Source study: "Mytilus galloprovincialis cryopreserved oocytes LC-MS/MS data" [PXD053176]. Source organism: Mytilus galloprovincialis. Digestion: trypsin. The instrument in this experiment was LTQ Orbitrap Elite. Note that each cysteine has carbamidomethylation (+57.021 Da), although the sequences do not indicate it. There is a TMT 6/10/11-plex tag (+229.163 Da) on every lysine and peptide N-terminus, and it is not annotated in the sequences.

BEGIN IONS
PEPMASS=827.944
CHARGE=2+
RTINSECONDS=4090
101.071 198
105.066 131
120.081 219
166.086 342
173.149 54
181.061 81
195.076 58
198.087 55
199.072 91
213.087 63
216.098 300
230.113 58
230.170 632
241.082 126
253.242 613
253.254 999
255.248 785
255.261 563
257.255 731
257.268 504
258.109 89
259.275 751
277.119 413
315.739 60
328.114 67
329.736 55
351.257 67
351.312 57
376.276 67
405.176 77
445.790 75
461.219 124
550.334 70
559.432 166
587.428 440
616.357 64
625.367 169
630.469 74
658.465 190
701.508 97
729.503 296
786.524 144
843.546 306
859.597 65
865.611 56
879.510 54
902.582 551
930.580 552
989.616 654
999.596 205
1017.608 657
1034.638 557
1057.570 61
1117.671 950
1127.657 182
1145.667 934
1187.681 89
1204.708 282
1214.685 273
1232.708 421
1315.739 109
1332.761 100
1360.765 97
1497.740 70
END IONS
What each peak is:
- immonium Q, 101.071
- immonium F, 120.081
- y1, 166.086
- intact tag, 230.170
- y2-H2O, 277.119
- y3-H2O, 405.176
- a1, 559.432
- b1, 587.428
- a2, 630.469
- b2, 658.465
- a3, 701.508
- b3, 729.503
- b4, 786.524
- b5, 843.546
- a6, 902.582
- b6, 930.580
- a7, 989.616
- b7-H2O, 999.596
- b7, 1017.608
- a8, 1117.671
- b8-H2O, 1127.657
- b8, 1145.667
- a9, 1204.708
- b9-H2O, 1214.685
- b9, 1232.708
- a10, 1332.761
- b10, 1360.765
Leading candidate: KAAGGSSQSQEF [0.99]
Formula: C65[13C]8H117N17[15N]2O24
Monoisotopic mass: 1653.8728 Da
Explained intensity: 54%
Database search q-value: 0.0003
Precursor neutral mass: 1653.873 Da